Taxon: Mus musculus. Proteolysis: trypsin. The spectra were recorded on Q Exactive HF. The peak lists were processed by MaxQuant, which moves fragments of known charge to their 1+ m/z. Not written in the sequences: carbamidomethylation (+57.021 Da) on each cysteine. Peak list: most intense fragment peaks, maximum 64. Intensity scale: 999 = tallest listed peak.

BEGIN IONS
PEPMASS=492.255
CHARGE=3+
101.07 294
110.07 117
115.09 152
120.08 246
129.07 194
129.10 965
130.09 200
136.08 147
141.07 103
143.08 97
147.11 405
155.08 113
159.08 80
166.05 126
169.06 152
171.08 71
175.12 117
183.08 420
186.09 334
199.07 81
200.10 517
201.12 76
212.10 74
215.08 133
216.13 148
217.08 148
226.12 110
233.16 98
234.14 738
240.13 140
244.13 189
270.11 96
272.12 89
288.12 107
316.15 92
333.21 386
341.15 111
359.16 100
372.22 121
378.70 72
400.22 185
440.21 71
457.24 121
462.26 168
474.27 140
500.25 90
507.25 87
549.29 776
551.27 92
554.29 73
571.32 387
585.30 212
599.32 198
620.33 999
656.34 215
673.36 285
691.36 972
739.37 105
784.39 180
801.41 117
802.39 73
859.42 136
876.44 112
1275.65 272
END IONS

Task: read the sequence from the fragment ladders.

For the precursor at m/z 492.255 in charge state 3+, the neutral mass is 1473.743 Da.

y series | from C-terminus | start H2O + H+ (19.018):
y1 147.11: +128.09 = K
y2 234.14: +87.03 = S
y3 333.21: +99.07 = V
y4 462.26: +129.05 = E
y5 549.29: +87.03 = S
y6 620.33: +71.04 = A
y7 691.36: +71.03 = A
y9 876.44: +185.08 = possibly A + N, or G + Q
y 1275.65: +399.21 = a gap of unknown composition
Subtract the last y ion from the whole peptide (MH+): 199.10 = possibly A + Q

For the b series, read from the N-terminus and start from a proton (1.007):
b2 200.10: +199.09 = possibly A + Q
b 500.25: +300.15 = a gap of unknown composition
b 599.32: +99.07 = V
b 656.34: +57.02 = G
b 784.39: +128.05 = Q

Reading, N- to C-terminus: [gap 199.09][gap 300.15]VGQAASEVSK (unresolved stretches are given as masses).

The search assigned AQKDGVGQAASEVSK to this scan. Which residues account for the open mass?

AQ weighs 199.096, for the gap of 199.09.
KDG weighs 300.143, for the gap of 300.15.
Calculated mass 1473.742 Da; observed 1473.743 Da.

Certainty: 0.99
Fragment assignments: 101.07 = immonium Q, 115.09 = int(AA-CO), 129.10 = y1-H2O, 130.09 = y1-NH3, 141.07 = int(AS-H2O), 143.08 = int(AA), 147.11 = y1, 159.08 = int(AS), 183.08 = b2-NH3, 186.09 = int(GQ), 199.07 = int(SE-H2O), 200.10 = b2, 216.13 = y2-H2O, 217.08 = int(SE), 234.14 = y2, 244.13 = int(KD), 270.11 = int(ASE-H2O), 272.12 = int(DGV), 288.12 = int(ASE), 316.15 = int(SEV), 333.21 = y3, 359.16 = int(AASE), 400.22 = int(KDGV), 462.26 = y4, 500.25 = b5, 507.25 = b11++, 549.29 = y5, 571.32 = a6, 599.32 = b6, 620.33 = y6, 656.34 = b7, 691.36 = y7, 784.39 = b8, 801.41 = y8-H2O, 802.39 = y8-NH3, 859.42 = y9-NH3, 876.44 = y9, 1275.65 = y13